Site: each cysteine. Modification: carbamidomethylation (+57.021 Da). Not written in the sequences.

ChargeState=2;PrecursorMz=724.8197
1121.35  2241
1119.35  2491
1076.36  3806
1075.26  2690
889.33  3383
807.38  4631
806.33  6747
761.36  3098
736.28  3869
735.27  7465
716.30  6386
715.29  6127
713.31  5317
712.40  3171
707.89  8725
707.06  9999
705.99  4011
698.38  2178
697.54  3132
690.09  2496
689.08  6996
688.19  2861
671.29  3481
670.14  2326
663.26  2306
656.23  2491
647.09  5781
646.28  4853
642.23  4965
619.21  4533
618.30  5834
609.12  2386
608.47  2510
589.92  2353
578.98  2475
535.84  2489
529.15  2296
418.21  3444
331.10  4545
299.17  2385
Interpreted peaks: y3 (331.10), y4 (418.21), y6 (646.28), y7 (761.36), y8 (889.33), y10++ (618.30), b5 (688.19), y9-H2O++ (529.15), b5-H2O (670.14)
Proposed peptide: VNCWQDPMSPSK, probability 99%
Chemical formula: C61H93N17O20S2
Precursor mass error: +1.7 ppm
Bond coverage: 6 of 11

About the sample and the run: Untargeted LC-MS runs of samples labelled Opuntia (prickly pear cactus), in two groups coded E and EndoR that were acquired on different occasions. Protease for the digest: trypsin. Fragmentation method: CID. Fragments were measured at unit resolution, so match them within 0.5 m/z.